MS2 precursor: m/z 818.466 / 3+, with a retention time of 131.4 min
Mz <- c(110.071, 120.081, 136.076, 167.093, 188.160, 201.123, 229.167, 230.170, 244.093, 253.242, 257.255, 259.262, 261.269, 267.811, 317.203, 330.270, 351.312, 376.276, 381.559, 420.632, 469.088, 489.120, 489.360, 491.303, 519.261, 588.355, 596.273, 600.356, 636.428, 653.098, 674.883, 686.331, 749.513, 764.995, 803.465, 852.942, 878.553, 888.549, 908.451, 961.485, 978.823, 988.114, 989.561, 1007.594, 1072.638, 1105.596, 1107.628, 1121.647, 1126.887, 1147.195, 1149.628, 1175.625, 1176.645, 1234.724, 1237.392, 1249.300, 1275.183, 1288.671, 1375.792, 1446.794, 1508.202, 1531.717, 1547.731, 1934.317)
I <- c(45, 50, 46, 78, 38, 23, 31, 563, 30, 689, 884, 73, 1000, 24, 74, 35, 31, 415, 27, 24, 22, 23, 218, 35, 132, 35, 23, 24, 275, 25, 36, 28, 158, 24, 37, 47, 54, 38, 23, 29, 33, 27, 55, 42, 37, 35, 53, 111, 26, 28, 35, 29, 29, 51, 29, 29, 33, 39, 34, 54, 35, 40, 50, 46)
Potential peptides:
1. (+229.16)-SSDK(+229.16)NQTLNEELFLK(+229.16), 99%
Modified residues: a TMT 6/10/11-plex tag on the N-terminus, a TMT 6/10/11-plex tag on K4 and a TMT 6/10/11-plex tag on K15; Formula: C100[13C]12H184N23[15N]3O34; Share of listed intensity explained: 35%; Bond coverage: 10 of 14; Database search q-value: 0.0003; Order not shown by the fragments: S2-D3, K4-T7
Explained peaks:
120.081	imm F
230.170	tag ion
317.203	b1
376.276	y1
489.360	y2
519.261	b3
636.428	y3
749.513	y4
852.942	b11²⁺
878.553	y5
1007.594	y6
1121.647	y7
1234.724	y8
1446.794	b9

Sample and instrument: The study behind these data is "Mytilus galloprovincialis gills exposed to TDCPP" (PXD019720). Origin (species): Mytilus galloprovincialis. Conditions of this sample: run type: fraction series; material: gills; mixed conditions: control, solvent control (acetone) and TDCPP 10 µg/L at 7 and 28 days; extract: high pH reversed-phase peptide fraction; fraction: fraction 5. The proteins underwent trypsin digestion. Analysis was carried out on LTQ Orbitrap Elite.